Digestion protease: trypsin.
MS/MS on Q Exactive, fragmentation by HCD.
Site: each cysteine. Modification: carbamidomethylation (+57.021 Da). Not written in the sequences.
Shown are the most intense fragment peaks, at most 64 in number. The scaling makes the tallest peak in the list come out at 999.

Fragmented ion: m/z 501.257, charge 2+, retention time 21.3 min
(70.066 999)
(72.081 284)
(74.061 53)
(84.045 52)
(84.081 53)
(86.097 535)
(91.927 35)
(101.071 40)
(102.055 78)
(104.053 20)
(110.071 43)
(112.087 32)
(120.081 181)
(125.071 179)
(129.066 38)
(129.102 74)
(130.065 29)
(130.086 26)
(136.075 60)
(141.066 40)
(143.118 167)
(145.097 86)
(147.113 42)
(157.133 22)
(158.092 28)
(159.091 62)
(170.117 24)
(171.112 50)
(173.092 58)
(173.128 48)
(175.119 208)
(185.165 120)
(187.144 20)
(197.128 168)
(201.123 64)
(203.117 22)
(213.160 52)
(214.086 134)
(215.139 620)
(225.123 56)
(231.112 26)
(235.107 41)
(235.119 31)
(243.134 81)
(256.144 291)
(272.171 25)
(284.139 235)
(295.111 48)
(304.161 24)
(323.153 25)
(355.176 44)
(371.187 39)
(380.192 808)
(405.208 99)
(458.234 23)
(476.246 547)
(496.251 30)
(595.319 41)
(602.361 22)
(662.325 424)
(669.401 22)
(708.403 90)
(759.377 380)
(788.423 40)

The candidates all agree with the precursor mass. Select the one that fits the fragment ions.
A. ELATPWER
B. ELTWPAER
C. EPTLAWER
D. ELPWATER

D = ELPWATER. Count the b and y ions that match: 5 for A, 5 for B, 2 for C and 8 for D.

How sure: 99%
Peaks accounted for: imm P (70.07), imm T (74.06), imm E-H2O (84.05), imm L/I (86.10), a1 (102.06), imm R-NH3 (112.09), internal AT-CO (145.10), y1-NH3 (158.09), imm W (159.09), internal AT (173.09), y1 (175.12), a2 (215.14), b2-H2O (225.12), b2 (243.13), internal PW-CO (256.14), internal PW (284.14), y2 (304.16), y5-NH3++ (323.15), internal PWA (355.18), y6-H2O++ (371.19), y6++ (380.19), y3 (405.21), y4-H2O (458.23), y4 (476.25), y5 (662.33), y6 (759.38)